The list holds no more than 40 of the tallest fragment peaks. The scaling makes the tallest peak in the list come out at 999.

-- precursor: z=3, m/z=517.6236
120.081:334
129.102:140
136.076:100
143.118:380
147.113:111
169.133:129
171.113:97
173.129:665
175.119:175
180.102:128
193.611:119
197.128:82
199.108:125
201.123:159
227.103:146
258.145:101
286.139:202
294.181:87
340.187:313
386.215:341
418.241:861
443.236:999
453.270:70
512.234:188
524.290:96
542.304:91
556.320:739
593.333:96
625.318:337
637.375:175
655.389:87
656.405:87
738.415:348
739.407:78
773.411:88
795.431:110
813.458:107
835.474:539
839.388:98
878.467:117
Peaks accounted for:
| m/z | ion |
|---|---|
| 175.119 | y1 +R |
| 386.215 | y4 +PGG |
| 193.611 | y4^2 |
| 443.236 | y5 +G |
| 556.320 | y6 +I |
| 655.389 | y7 +V |
| 813.458 | y9 +GT |
| 171.113 | b1 +[Carbamidomethyl]-I |
| 286.139 | b2 +D |
| 512.234 | b4 +PE |
| 625.318 | b5 +L |
| 795.431 | b7 +IG |
| 739.407 | y8-NH3 |
| 878.467 | b8-H2O |
| 143.118 | a1 |
| 258.145 | a2 |
| 173.129 | int TV-CO |
| 199.108 | int PE-CO |
| 201.123 | int TV |
| 227.103 | int PE |
| 340.187 | int PEL |
| 453.270 | int PELI |
Peptide candidates:
  [Carbamidomethyl]-IDPELIGTVIGPGGR	probable
Modifications: carbamidomethylation on the N-terminus
Calculated monoisotopic mass: 1549.8464 Da
Matched intensity: 61%
Bonds covered: 11 of 14
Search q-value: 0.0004
Stretches of unproven order: P3-E4, P12-G14

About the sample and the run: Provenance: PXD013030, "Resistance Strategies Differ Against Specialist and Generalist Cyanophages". Experimental condition: organism: Synechococcus; treatment: cyanophage infection. The proteins were cleaved with trypsin. The instrument was Q Exactive, and the fragmentation method was HCD.